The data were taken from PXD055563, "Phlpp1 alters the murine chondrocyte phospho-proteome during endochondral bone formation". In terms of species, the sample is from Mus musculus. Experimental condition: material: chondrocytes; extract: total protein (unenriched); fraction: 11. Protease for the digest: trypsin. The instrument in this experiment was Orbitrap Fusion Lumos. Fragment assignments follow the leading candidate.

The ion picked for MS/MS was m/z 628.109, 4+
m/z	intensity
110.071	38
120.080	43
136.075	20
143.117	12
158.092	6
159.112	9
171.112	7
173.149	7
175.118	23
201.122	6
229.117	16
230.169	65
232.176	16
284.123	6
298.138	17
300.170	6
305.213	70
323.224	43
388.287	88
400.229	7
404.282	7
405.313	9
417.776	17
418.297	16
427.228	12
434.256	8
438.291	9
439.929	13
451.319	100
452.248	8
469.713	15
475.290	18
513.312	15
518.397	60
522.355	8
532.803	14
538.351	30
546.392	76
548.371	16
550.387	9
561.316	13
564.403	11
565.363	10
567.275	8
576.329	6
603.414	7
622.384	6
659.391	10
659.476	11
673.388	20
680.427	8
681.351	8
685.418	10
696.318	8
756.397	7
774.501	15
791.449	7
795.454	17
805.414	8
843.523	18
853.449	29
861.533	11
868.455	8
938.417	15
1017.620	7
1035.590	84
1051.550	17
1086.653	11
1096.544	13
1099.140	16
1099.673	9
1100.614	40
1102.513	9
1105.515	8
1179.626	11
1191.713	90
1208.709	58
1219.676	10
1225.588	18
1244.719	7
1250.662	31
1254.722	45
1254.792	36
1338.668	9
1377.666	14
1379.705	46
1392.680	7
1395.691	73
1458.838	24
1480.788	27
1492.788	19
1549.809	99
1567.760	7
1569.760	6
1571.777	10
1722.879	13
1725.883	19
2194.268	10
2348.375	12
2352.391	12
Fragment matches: 305.213 tag ion | 405.313 a1 | 417.776 y4^2 | 451.319 y1 | 475.290 y5^2 | 518.397 a2 | 532.803 y6^2 | 546.392 b2 | 565.363 y2 | 659.476 b3 | 681.351 y9-H2O^2 | 774.501 b4 | 843.523 b5-H2O | 861.533 b5 | 868.455 y13^2 | 1017.620 b7 | 1179.626 y7 | 1250.662 y8 | 1379.705 y9 | 1492.788 y10 | 1549.809 y11
Top hit: K[TMTpro]ILDSVGIEADDDRLNK[TMTpro]
Confidence: 98%
Other possibilities: none
Mods: a TMTpro tag on K1 and a TMTpro tag on K17; Formula: C96[13C]14H187N25[15N]4O36; Calculated mass: 2508.4045 Da; Intensity explained: 30%; Bond coverage: 14 of 16; Taxon: Mus musculus; Precursor neutral mass: 2508.407 Da